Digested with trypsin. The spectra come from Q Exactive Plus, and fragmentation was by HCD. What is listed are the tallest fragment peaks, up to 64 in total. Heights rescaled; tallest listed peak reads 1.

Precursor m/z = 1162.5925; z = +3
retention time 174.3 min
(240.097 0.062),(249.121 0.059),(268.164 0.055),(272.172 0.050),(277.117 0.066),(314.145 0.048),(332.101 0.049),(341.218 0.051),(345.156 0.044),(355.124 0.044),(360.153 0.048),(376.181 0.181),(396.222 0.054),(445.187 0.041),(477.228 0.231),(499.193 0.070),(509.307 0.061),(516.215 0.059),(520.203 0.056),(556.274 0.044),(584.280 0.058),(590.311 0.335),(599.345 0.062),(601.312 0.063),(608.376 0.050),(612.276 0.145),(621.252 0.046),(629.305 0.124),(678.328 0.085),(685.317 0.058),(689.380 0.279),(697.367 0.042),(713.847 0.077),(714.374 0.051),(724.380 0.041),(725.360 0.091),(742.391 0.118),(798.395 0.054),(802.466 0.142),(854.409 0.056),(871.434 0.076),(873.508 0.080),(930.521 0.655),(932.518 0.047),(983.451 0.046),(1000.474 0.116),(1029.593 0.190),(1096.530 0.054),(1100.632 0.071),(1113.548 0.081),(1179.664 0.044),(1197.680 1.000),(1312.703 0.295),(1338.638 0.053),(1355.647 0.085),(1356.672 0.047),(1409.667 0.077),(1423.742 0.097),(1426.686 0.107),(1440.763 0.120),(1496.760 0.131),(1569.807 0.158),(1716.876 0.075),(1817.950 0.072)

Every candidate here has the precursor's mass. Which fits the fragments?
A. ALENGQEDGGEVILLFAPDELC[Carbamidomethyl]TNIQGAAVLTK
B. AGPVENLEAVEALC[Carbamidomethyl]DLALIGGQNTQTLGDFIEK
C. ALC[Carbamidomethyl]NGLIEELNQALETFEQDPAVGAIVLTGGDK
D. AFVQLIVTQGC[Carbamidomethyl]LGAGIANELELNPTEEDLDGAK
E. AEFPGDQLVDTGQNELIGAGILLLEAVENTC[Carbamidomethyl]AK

C, that is, ALC[Carbamidomethyl]NGLIEELNQALETFEQDPAVGAIVLTGGDK. Series b and y, matched ions: 0 for A, 0 for B, 25 for C, 0 for D and 1 for E.

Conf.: secure
Peak identities: y4 (376.181), y5 (477.228), y6 (590.311), y7 (689.380), y8 (802.466), y9 (873.508), y10 (930.521), y11 (1029.593), y12 (1100.632), y13 (1197.680), y13 2+ (599.345), y14 (1312.703), y15 (1440.763), y16 (1569.807), y17 (1716.876), y18 (1817.950), b3 (345.156), b5 (516.215), b6 (629.305), b7 (742.391), b8 (871.434), b9 (1000.474), b10 (1113.548), b12 (1355.647), b13 (1426.686), y13-H2O (1179.664), y15-NH3 (1423.742), b5-NH3 (499.193), b6-NH3 (612.276), b7-H2O (724.380), b7-NH3 (725.360), b8-NH3 (854.409), b9-NH3 (983.451), b10-NH3 (1096.530), b12-NH3 (1338.638), b13-NH3 (1409.667), a6 (601.312), internal TF (249.121), internal PAV (268.164), internal FE (277.117), internal NQA (314.145), internal C[Carbamidomethyl]NG (332.101), internal VGAI (341.218), internal PAVGA (396.222), internal LC[Carbamidomethyl]NG (445.187), internal PAVGAI (509.307), internal FEQD (520.203)